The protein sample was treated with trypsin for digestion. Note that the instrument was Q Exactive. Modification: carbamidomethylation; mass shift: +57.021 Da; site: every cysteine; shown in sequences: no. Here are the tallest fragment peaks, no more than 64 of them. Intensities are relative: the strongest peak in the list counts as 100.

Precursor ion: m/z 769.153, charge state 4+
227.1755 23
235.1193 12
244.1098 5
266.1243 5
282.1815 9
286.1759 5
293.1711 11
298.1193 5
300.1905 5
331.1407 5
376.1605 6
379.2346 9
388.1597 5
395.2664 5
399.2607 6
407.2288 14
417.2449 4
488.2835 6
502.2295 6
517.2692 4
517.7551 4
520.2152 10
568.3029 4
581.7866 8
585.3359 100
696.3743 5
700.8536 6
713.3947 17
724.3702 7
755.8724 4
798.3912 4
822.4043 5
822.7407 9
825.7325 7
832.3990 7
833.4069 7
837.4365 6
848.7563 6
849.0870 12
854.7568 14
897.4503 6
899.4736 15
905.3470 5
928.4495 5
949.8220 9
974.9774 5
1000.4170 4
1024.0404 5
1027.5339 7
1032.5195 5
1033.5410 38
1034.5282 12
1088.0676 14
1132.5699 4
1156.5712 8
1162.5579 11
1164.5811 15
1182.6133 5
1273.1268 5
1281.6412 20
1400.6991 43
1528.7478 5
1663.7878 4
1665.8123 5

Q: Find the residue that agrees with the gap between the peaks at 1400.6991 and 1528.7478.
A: The spacing comes out at 128.0487. That corresponds to glutamine (Q), residue mass 128.0586.

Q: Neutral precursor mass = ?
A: Neutral mass: 3072.583 Da; formula: (m/z − 1.00728) × 4.

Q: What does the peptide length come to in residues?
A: 26 residues in total.

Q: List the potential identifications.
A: {"ILSVVPHGEIYTVHQPFEQWQPALER": "secure"}

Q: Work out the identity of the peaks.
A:
  417.2449 y3
  488.2835 y4
  585.3359 y5
  293.1711 y5++
  713.3947 y6
  899.4736 y7
  1027.5339 y8
  1156.5712 y9
  1400.6991 y11
  700.8536 y11++
  1528.7478 y12
  1665.8123 y13
  833.4069 y13++
  1164.5811 y19++
  822.4043 y20+++
  1281.6412 y21++
  854.7568 y21+++
  949.8220 y24+++
  227.1755 b2
  1024.0404 b18++
  1088.0676 b19++
  568.3029 y5-NH3
  696.3743 y6-NH3
  755.8724 y12-H2O++
  1273.1268 y21-NH3++
  395.2664 b4-H2O
  235.1193 internal PH
  266.1243 internal HQ
  282.1815 internal PAL
  286.1759 internal SVV
  300.1905 internal LSV
  399.2607 internal LSVV
  502.2295 internal QPFE
  822.7407 y20+++ isotope

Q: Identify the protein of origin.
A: Lipoprotein-releasing ABC transporter permease subunit LolE (lolE, A0A6L9JFN9), residues 60 to 85.